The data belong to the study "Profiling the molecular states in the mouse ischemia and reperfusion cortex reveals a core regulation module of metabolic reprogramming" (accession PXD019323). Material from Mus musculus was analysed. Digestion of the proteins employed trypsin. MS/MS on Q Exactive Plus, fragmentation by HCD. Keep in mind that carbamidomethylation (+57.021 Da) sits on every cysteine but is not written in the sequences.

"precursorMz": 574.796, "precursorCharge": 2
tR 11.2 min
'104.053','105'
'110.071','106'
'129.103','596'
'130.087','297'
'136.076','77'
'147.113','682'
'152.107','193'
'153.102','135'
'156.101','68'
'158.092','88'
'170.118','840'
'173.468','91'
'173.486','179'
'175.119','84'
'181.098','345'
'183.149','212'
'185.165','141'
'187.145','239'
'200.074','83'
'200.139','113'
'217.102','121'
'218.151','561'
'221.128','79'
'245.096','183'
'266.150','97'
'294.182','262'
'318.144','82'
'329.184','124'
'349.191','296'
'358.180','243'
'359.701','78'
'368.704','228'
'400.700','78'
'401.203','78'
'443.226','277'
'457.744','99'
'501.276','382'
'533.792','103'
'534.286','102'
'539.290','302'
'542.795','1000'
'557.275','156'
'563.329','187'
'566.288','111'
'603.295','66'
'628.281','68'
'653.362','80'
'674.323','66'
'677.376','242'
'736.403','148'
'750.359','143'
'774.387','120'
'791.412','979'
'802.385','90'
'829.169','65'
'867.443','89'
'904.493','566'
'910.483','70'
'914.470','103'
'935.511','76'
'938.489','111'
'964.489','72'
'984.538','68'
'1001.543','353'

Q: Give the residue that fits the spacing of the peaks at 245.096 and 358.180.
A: The gap amounts to 113.084; the matching residue is leucine or isoleucine (L/I) at residue mass 113.084.

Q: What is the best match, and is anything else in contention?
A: {"M(+15.99)PINNK(+86.04)MAK": "90%"}

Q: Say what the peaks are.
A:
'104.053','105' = Imm-M
'110.071','106' = unknown
'129.103','596' = y1-H2O
'130.087','297' = y1-NH3
'136.076','77' = unknown
'147.113','682' = y1
'152.107','193' = unknown
'153.102','135' = unknown
'156.101','68' = unknown
'158.092','88' = unknown
'170.118','840' = unknown
'173.468','91' = unknown
'173.486','179' = unknown
'175.119','84' = unknown
'181.098','345' = b2-CH4SO
'183.149','212' = unknown
'185.165','141' = unknown
'187.145','239' = unknown
'200.074','83' = unknown
'200.139','113' = y2-H2O
'217.102','121' = a2
'218.151','561' = y2
'221.128','79' = unknown
'245.096','183' = b2
'266.150','97' = unknown
'294.182','262' = b3-CH4SO
'318.144','82' = unknown
'329.184','124' = int NK(+86.04)
'349.191','296' = y3
'358.180','243' = b3
'359.701','78' = unknown
'368.704','228' = unknown
'400.700','78' = b6^2
'401.203','78' = b6^2+i
'443.226','277' = int NNK(+86.04)
'457.744','99' = unknown
'501.276','382' = y8^2
'533.792','103' = unknown
'534.286','102' = unknown
'539.290','302' = unknown
'542.795','1000' = parent-CH4SO^2
'557.275','156' = unknown
'563.329','187' = y4
'566.288','111' = parent-NH3^2
'603.295','66' = unknown
'628.281','68' = unknown
'653.362','80' = int PINNK(+86.04)
'674.323','66' = unknown
'677.376','242' = y5
'736.403','148' = b6-CH4SO
'750.359','143' = unknown
'774.387','120' = y6-NH3
'791.412','979' = y6
'802.385','90' = unknown
'829.169','65' = unknown
'867.443','89' = b7-CH4SO
'904.493','566' = y7
'910.483','70' = unknown
'914.470','103' = unknown
'935.511','76' = unknown
'938.489','111' = unknown
'964.489','72' = unknown
'984.538','68' = unknown
'1001.543','353' = y8

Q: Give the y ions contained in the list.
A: y1, y2, y3, y4, y5, y6, y7 and y8.

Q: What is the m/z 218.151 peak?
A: m/z: 218.151 | Ion: y2 | Description: the last 2 residues (AK), charge 1+